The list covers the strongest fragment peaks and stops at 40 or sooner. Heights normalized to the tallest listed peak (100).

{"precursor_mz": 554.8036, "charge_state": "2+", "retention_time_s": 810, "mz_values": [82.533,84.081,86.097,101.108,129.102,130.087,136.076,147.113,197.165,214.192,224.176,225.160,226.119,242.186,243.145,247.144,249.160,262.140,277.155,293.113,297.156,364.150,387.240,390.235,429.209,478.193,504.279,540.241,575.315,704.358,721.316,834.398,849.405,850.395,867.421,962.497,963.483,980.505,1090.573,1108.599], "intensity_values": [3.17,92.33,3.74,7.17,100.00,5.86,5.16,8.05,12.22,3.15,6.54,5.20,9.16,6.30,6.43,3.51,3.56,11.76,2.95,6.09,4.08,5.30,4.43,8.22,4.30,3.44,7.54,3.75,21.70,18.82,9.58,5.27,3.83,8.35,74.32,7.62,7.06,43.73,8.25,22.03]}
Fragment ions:
y1 147.113
y2 262.140
y3 390.235
y4 504.279
y5 575.315
y6 704.358
y7 867.421
y8 980.505
b2 242.186
b8 962.497
y1-H2O 129.102
y1-NH3 130.087
y7-H2O 849.405
y7-NH3 850.395
y8-NH3 963.483
b2-H2O 224.176
b2-NH3 225.160
b3-H2O 387.240
a1 101.108
a2 214.192
prec 1108.599
internal-NK 243.145
internal-LY-CO 249.160
internal-LY 277.155
internal-YE 293.113
internal-YEA 364.150
internal-ANKD 429.209
internal-YEAN 478.193
immonium K-NH3 84.081
immonium L/I 86.097
immonium Y 136.076
Candidates:
#1 KLYEANKDK (almost certain)
Modifications: none | Theoretical neutral mass: 1107.5924 Da | Mass error: +0.2 ppm | Share of listed intensity explained: 90% | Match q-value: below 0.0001 | Order not fixed by the main ion series: none

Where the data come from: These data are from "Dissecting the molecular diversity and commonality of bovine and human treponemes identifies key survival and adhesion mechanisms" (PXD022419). Comparative genomics of bovine digital dermatitis treponemes, human treponemes and a bovine gastrointestinal treponeme, supported by shotgun proteomics of the sequenced strains grown in routine culture. Proteomes were used to confirm expression of genes unique to bovine strains, such as the phosphate utilisation cluster and the mannuronic acid sugar pathway. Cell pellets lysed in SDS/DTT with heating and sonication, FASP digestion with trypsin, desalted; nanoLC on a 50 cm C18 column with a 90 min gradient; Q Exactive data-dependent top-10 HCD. Recorded for this sample: organism: Treponema phagedenis; material: cell pellet. Enzymatic digestion was performed using trypsin. Recorded on Q Exactive.